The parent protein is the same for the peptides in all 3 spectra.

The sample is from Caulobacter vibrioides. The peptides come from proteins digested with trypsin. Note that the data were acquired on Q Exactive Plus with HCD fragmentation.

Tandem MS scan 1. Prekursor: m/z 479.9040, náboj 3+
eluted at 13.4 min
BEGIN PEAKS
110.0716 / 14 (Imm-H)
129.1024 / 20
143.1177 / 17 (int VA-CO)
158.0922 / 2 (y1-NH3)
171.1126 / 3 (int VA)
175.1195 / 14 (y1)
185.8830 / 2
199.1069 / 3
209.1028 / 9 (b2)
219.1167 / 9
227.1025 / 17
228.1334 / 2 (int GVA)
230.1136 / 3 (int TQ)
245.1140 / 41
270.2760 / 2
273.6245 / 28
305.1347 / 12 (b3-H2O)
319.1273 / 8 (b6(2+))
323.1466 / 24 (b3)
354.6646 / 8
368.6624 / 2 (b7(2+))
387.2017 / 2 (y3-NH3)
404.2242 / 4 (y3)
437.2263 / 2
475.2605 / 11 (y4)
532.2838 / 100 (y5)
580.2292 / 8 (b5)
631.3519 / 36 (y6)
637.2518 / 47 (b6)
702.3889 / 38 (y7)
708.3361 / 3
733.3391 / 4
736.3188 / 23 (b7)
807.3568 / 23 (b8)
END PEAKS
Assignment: HANPC(+57.02)GVAVGATQR (confident)

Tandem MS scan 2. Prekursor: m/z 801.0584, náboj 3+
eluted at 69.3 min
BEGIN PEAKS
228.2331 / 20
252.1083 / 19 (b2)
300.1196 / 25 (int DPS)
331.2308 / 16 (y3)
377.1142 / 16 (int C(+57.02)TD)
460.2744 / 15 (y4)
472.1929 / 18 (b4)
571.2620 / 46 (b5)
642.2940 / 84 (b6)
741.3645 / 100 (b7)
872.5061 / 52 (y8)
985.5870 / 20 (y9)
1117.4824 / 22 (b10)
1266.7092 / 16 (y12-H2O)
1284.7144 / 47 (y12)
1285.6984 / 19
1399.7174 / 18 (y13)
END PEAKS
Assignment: NHGYVAVC(+57.02)TDPSDLAEVLEALK (confident)

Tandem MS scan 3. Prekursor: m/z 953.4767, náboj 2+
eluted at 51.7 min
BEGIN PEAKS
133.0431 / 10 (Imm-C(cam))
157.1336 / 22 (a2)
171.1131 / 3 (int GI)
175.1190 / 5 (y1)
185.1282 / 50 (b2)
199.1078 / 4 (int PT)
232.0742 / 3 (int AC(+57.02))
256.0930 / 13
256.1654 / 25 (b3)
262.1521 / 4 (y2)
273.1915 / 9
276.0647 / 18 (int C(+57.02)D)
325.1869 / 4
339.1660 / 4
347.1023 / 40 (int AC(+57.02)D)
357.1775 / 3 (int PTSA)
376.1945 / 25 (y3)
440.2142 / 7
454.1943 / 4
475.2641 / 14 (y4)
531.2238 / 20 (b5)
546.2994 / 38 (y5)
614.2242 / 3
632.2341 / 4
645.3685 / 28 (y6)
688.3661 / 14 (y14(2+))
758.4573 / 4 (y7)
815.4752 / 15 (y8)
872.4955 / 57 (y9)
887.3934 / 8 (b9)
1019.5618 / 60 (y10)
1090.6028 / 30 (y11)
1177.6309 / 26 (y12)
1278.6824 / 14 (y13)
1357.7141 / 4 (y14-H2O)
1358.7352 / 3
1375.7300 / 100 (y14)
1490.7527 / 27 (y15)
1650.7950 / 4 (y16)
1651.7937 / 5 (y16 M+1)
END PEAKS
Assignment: ALAC(+57.02)DPTSAFGGIVAVNSR (confident)

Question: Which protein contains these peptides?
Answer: Bifunctional purine biosynthesis protein PurH (purH, Q9ABY4).

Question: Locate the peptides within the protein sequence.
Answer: NHGYVAVCTDPSDLAEVLEALK (150-171), HANPCGVAVGATQR (288-301), ALACDPTSAFGGIVAVNSR (307-325).

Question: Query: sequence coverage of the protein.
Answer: Sequence coverage is 10% (55 of 529 residues).